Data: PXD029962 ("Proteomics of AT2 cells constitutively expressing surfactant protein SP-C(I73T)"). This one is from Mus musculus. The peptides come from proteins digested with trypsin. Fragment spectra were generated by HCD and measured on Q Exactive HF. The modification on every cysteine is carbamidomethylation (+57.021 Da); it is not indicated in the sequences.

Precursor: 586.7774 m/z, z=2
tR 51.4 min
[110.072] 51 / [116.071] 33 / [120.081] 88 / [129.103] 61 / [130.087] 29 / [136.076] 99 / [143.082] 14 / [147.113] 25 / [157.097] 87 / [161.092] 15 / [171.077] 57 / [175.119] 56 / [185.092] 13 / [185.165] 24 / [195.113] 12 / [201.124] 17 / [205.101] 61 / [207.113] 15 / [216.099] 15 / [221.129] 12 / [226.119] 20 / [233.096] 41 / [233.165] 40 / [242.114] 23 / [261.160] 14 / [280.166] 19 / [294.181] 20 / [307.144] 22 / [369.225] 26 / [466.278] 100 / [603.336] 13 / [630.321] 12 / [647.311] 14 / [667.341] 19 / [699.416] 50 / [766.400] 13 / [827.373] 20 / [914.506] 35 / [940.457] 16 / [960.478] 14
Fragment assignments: 120.08 imm F | 129.10 y1-H2O | 130.09 y1-NH3 | 147.11 y1 | 205.10 a2 | 233.10 b2 | 294.18 y2 | 667.34 y6 | 827.37 y7 | 940.46 y8
Candidate: TMLCSASQFK 0.99
Calculated monoisotopic mass: 1171.5366 Da | Mass error: +3.1 ppm | Backbone bonds with an ion: 5 of 9 | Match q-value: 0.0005 | Protein match: CWF19-like protein 1 (Cwf19l1, Q8CI33) | Species: Mus musculus | Precursor neutral mass: 1171.540 Da